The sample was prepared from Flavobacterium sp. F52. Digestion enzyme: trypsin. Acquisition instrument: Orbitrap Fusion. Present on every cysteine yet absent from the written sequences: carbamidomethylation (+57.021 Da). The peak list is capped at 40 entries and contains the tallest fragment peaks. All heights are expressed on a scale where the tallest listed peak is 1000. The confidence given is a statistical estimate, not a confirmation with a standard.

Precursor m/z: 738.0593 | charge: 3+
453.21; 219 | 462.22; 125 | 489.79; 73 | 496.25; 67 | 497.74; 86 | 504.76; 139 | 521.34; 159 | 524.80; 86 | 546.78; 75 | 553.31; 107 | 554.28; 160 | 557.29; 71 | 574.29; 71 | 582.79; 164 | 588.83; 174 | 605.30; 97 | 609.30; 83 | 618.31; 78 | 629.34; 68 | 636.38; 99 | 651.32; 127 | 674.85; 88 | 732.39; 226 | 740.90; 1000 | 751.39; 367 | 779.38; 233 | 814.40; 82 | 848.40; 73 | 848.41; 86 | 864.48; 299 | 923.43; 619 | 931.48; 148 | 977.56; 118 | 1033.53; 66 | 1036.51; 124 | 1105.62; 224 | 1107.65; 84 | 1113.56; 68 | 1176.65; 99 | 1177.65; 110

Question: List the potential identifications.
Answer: GGTIHNAQSGIAGALLDDKFVK (confidence 99%)

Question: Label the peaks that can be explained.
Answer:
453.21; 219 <b10-H2O^2+> | 462.22; 125 <b10^2+> | 489.79; 73 <n/a> | 496.25; 67 <n/a> | 497.74; 86 <n/a> | 504.76; 139 <n/a> | 521.34; 159 <y4> | 524.80; 86 <y9^2+> | 546.78; 75 <n/a> | 553.31; 107 <y10^2+> | 554.28; 160 <b12^2+> | 557.29; 71 <n/a> | 574.29; 71 <n/a> | 582.79; 164 <b13^2+> | 588.83; 174 <y11^2+> | 605.30; 97 <n/a> | 609.30; 83 <b14-H2O^2+> | 618.31; 78 <b14^2+> | 629.34; 68 <n/a> | 636.38; 99 <y5> | 651.32; 127 <b7> | 674.85; 88 <b15^2+> | 732.39; 226 <precursor-NH3^3+> | 740.90; 1000 <n/a> | 751.39; 367 <y6> | 779.38; 233 <b8> | 814.40; 82 <n/a> | 848.40; 73 <b9-H2O> | 848.41; 86 <n/a> | 864.48; 299 <y7> | 923.43; 619 <b10> | 931.48; 148 <n/a> | 977.56; 118 <y8> | 1033.53; 66 <b21^2+> | 1036.51; 124 <b11> | 1105.62; 224 <y10> | 1107.65; 84 <n/a> | 1113.56; 68 <n/a> | 1176.65; 99 <y11> | 1177.65; 110 <y11 isotope>

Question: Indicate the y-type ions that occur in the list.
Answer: y4, y5, y6, y7, y8, y9, y10 and y11.

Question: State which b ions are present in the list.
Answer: b7, b8, b10, b11, b12, b13, b14, b15 and b21.